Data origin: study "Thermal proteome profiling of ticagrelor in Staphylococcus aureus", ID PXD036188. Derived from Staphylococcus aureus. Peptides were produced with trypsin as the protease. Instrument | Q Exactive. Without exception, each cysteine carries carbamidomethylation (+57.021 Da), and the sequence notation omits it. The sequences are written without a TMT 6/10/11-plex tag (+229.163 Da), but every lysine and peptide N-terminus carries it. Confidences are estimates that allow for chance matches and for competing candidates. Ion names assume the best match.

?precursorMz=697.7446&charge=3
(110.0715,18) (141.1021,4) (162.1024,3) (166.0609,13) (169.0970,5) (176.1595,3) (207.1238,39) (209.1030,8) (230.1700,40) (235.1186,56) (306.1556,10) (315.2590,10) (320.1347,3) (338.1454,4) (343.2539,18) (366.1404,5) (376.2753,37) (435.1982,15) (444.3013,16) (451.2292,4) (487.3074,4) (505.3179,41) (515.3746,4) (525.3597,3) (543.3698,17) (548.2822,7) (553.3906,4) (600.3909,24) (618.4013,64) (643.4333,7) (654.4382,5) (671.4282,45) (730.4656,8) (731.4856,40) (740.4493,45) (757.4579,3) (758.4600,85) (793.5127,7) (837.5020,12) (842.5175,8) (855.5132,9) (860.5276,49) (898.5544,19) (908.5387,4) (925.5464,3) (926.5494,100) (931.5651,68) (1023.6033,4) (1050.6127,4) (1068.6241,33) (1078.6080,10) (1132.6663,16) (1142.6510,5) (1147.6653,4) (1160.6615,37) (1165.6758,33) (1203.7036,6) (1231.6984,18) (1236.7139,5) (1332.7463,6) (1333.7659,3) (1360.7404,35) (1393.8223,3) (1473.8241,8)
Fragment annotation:
376.2753,y1
505.3179,y2
618.4013,y3
731.4856,y4
860.5276,y5
931.5651,y6
1068.6241,y7
1165.6758,y8
1236.7139,y9
1333.7659,y10
343.2539,b1
444.3013,b2
543.3698,b3
600.3909,b4
671.4282,b5
758.4600,b6
855.5132,b7
926.5494,b8
1023.6033,b9
1160.6615,b10
1231.6984,b11
1360.7404,b12
1473.8241,b13
487.3074,y2-H2O
842.5175,y5-H2O
1050.6127,y7-H2O
1147.6653,y8-H2O
525.3597,b3-H2O
740.4493,b6-H2O
837.5020,b7-H2O
908.5387,b8-H2O
1142.6510,b10-H2O
315.2590,a1
515.3746,a3
643.4333,a5
730.4656,a6
898.5544,a8
1132.6663,a10
1203.7036,a11
1332.7463,a12
141.1021,PA-CO internal
169.0970,PA internal
207.1238,PH-CO internal
209.1030,HA internal
235.1186,PH internal
306.1556,APH internal
320.1347,HAE-H2O internal
338.1454,HAE internal
435.1982,PHAE internal
451.2292,HAEI internal
548.2822,PHAEI internal
110.0715,imm. H
230.1700,tag ion
Call: ITVGASPAPHAEILEK
Confidence in the match: 99%
PTMs: only the fixed ones | Chemical formula: C89[13C]8H161N21[15N]2O27 | Mass error: -1.0 ppm | Intensity explained: 95% | Cleavages seen: 15 of 15 | Residues the ladder does not order: none